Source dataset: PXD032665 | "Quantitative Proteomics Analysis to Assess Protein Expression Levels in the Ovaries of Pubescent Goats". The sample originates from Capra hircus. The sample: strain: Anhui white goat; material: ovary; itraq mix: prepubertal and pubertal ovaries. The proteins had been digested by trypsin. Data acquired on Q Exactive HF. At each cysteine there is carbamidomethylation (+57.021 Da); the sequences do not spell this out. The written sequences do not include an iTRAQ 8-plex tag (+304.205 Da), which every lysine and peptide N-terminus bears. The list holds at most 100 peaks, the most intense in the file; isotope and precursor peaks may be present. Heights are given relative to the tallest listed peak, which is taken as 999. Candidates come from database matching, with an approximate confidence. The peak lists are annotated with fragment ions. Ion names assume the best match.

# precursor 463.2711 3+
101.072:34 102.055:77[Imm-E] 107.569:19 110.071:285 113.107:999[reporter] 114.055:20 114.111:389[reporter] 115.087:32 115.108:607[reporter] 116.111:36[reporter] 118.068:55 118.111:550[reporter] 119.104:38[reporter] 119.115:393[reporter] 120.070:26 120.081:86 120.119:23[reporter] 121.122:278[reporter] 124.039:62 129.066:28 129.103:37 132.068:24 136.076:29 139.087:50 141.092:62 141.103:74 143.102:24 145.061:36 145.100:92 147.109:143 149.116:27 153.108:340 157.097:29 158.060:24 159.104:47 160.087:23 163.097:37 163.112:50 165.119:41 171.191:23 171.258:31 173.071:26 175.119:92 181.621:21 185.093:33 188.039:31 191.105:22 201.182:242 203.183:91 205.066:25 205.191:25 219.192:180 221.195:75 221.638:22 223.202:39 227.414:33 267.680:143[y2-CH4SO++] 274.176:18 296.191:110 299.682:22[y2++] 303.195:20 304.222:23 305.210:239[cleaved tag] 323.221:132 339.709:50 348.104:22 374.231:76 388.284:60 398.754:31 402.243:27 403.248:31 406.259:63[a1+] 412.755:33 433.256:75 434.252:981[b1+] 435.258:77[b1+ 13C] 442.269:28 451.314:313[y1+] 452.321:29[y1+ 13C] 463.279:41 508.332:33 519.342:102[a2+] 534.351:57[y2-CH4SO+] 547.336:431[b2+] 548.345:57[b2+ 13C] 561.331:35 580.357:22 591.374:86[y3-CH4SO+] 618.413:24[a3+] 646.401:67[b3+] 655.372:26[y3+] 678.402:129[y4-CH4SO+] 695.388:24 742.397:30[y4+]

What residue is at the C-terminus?
Lysine, symbol K.

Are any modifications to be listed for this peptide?
Yep: oxidation on M6.

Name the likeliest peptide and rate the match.
EIVSGM(+15.99)K, probability 99%

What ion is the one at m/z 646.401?
Assignment for m/z 646.401: b3+, i.e. the first 3 residues (EIV), charge 1+.

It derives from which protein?
Rho GDP-dissociation inhibitor 1 (ARHGDIA, A0A452FK82), residues 121 to 127.

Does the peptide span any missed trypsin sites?
No site was missed.

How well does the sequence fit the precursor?
Calculation gives m/z 463.2740, hence an error of -6.3 ppm.